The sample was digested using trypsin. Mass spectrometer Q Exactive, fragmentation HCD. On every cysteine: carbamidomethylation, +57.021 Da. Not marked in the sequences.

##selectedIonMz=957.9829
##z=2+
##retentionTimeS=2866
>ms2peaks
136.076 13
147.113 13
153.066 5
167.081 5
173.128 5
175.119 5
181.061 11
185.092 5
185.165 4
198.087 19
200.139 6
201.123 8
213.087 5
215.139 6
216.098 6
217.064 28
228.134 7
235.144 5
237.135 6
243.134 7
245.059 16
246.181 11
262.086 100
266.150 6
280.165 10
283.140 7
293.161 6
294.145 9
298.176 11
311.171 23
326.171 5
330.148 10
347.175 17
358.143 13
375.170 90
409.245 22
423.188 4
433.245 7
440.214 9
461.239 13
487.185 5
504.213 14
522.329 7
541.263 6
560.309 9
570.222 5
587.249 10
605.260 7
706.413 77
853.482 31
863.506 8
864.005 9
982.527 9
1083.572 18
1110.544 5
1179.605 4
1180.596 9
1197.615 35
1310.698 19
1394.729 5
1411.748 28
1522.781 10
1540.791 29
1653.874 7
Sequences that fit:
1) M[Oxidation]NIETLNTEFPSLYVK (confidence 99%)
PTMs: oxidation on M1 | Explained intensity: 84% | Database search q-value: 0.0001 | From protein: Zinc protease, putative (COPRO5265_0537, B5Y7Z9) | Position in protein: 1-16 | Organism: Coprothermobacter proteolyticus | Measured neutral mass: 1913.951 Da | Residues the ladder does not order: M1-N2, P11-S12
Fragment assignments: y1 = 147.113, y2 = 246.181, y3 = 409.245, y4 = 522.329, y6 = 706.413, y7 = 853.482, y8 = 982.527, y9 = 1083.572, y10 = 1197.615, y11 = 1310.698, y12 = 1411.748, y13 = 1540.791, y14 = 1653.874, b2 = 262.086, b3 = 375.170, b4 = 504.213, b5 = 605.260, y10-H2O = 1179.605, y10-NH3 = 1180.596, y12-NH3 = 1394.729, y13-H2O = 1522.781, b2-CH4SO = 198.087, b2-NH3 = 245.059, b3-CH4SO = 311.171, b3-NH3 = 358.143, b4-CH4SO = 440.214, b4-NH3 = 487.185, b5-CH4SO = 541.263, b5-H2O = 587.249, a3 = 347.175, int PS-H2O = 167.081, int SL-CO = 173.128, int PS = 185.092, int NI-CO = 200.139, int SL = 201.123, int TL = 215.139, int NT = 216.098, int NI = 228.134, int IE = 243.134, int PSL-H2O = 280.165, int PSL = 298.176, int PSLY = 461.239, int PSLYV = 560.309, immonium Y = 136.076